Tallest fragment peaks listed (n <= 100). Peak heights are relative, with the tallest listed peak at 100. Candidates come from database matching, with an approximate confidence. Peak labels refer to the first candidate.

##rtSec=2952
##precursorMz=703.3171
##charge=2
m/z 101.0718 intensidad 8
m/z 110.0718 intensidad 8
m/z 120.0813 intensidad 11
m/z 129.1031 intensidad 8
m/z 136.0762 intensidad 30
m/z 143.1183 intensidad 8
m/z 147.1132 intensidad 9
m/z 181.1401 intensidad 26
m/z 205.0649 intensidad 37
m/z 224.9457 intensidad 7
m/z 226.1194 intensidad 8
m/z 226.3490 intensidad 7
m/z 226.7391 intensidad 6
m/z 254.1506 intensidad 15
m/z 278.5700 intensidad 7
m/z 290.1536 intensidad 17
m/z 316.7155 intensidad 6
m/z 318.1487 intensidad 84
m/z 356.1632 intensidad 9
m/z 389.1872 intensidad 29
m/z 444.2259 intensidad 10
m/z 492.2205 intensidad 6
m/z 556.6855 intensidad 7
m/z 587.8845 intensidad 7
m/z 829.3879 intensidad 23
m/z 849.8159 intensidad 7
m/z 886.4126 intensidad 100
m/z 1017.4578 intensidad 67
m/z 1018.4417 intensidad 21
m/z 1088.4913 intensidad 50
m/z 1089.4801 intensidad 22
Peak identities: y8 (886.4126); b3 (318.1487); y9 (1017.4578); y10 (1088.4913); b2 (205.0649); immonium Y (136.0762); b4 (389.1872); a3 (290.1536); b3-CH4SO (254.1506); immonium H (110.0718)
Proposed peptide: M(+15.99)GLAMEHGGSYAR(+10.01) (moderate)

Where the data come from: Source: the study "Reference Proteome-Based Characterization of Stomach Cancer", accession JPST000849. The biological material was derived from Homo sapiens. Conditions of this sample: strain: SNU-16; material: cells; health: stomach cancer; fraction: fraction 6. Enzyme: trypsin. Peptides were fragmented with HCD and the spectra were recorded on Q Exactive.